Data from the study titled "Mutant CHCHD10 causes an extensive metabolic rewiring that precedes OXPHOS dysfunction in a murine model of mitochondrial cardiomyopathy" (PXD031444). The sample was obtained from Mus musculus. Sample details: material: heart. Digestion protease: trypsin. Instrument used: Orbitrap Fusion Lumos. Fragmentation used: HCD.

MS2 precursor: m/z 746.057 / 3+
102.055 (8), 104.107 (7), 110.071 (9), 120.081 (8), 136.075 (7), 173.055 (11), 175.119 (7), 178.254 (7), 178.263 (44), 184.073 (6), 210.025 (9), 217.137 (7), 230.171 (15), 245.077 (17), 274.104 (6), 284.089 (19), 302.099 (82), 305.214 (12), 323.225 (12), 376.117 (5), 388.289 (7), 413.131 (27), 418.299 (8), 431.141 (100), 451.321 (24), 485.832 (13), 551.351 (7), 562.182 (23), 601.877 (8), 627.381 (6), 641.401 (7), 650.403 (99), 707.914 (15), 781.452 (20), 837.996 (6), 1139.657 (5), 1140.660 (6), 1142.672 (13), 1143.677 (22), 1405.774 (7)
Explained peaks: {"y1+ +K(+304.21)": 451.321, "y3++ +SK(+304.21)": 485.832, "y4++ +M": 551.351, "y5++ +T": 601.877, "y6++ +P": 650.403, "y7++ +D": 707.914, "y8++ +F": 781.452, "y9++ +I": 837.996, "b3+ +(+42.01)-SGD": 302.099, "b4+ +E": 431.141, "b5+ +M": 562.182, "y6-H2O++": 641.401, "b3-H2O+": 284.089, "b4-H2O+": 413.131, "a1+": 102.055, "a3+": 274.104, "internal-GD": 173.055, "internal-DE": 245.077, "internal-DEM": 376.117, "immonium F": 120.081, "intact tag": 305.214}
First choice: (+42.01)-SGDEMIFDPTMSK(+304.21)K(+304.21), probability 99%
Intensity explained: 72%
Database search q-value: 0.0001
Source protein: Eukaryotic translation initiation factor 2 subunit 2 (Eif2s2, Q99L45)
Residues: 2-15
Protein's organism: Mus musculus
Precursor neutral mass: 2235.149 Da